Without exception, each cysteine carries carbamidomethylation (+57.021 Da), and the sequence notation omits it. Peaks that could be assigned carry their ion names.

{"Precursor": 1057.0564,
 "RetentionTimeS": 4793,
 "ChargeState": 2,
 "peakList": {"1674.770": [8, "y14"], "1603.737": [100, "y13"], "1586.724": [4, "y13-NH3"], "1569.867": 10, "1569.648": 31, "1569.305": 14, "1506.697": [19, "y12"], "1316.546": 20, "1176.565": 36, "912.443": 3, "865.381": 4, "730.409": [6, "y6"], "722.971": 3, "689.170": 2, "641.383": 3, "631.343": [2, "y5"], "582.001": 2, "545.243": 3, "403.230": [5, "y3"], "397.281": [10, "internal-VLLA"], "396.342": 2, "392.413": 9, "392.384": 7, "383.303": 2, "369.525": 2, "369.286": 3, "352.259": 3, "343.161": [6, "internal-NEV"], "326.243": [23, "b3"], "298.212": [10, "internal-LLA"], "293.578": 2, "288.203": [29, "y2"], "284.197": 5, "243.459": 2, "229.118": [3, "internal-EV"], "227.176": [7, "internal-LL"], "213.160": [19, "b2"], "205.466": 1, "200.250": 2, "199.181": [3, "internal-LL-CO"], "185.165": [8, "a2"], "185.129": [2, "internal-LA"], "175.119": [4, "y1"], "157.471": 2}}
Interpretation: LVLLAPPCEFNEVLDDIR
How sure: very high
Alternative assignments: n/a
Elemental formula: C95H153N23O29S
Monoisotopic mass: 2112.0925 Da
Mass error: +2.7 ppm
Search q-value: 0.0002
Source protein: F-actin-capping protein subunit alpha (G4LVU9)
Organism: Schistosoma mansoni
Observed mass: 2112.098 Da
Stretches of unproven order: L1-V2, P7-E12, L14-D15

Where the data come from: The sample originates from Schistosoma mansoni. Digested with trypsin.